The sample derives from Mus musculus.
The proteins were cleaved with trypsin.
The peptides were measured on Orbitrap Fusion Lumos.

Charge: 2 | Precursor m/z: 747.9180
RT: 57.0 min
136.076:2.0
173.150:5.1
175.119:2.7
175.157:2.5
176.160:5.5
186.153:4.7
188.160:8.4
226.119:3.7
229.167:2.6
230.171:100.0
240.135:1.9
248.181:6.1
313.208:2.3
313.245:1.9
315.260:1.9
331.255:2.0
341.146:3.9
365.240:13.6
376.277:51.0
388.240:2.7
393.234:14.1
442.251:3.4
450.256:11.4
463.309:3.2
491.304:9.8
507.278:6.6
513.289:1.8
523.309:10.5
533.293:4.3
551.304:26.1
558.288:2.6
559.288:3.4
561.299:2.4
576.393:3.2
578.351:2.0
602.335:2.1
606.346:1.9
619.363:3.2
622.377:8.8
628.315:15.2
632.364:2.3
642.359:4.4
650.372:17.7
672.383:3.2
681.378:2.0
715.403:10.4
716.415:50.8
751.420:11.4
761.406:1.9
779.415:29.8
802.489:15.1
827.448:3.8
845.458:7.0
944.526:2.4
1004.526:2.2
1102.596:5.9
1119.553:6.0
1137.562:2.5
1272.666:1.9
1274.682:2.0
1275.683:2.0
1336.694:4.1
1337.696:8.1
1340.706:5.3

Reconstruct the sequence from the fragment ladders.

A neutral mass of 1493.821 Da follows from the precursor at m/z 747.9180 with charge 2+.

y ions read from the C-terminal end; the starting point is water plus a proton (19.018):
y1 376.277: +357.259 = K(+229.16)
y2 491.304: +115.027 = D
y3 619.363: +128.059 = Q
y4 716.415: +97.052 = P
y5 845.458: +129.043 = E
y6 944.526: +99.068 = V
y8 1102.596: +158.070 = possibly A + S, or G + T (order not shown)
Whole peptide (MH+) minus the last y ion: 392.23 = Y with the terminal +229.16

The b series goes from the N-terminus, and its starting value is a proton (1.007):
b1 393.234: +392.227 = Y with the terminal +229.16
b2 450.256: +57.022 = G
b3 551.304: +101.048 = T
b4 650.372: +99.068 = V
b5 779.415: +129.043 = E
b7 1004.526: +225.111 = possibly P + Q (order not shown)
b8 1119.553: +115.027 = D
Subtract the last b ion from the whole peptide (MH+, less water): 357.27 = K(+229.16)

The peptide in the match is [+229.1629]-YGTVEPQDK[+229.1629], at 1493.813 Da by calculation.

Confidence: 99%
Marked peaks:
m/z 230.171: tag ion
m/z 376.277: y1
m/z 716.415: y4
m/z 779.415: b5
m/z 551.304: b3
m/z 650.372: b4
m/z 393.234: b1
m/z 365.240: a1
m/z 751.420: a5
m/z 450.256: b2
m/z 523.309: a3
m/z 491.304: y2
m/z 622.377: a4
m/z 845.458: y5
m/z 1119.553: b8
m/z 1102.596: y8
m/z 533.293: b3-H2O
m/z 341.146: int(PQD)
m/z 827.448: y5-H2O
m/z 226.119: int(PQ)
m/z 619.363: y3
m/z 944.526: y6
m/z 632.364: b4-H2O
m/z 1004.526: b7
m/z 602.335: y3-NH3
m/z 136.076: Y immonium
m/z 761.406: b5-H2O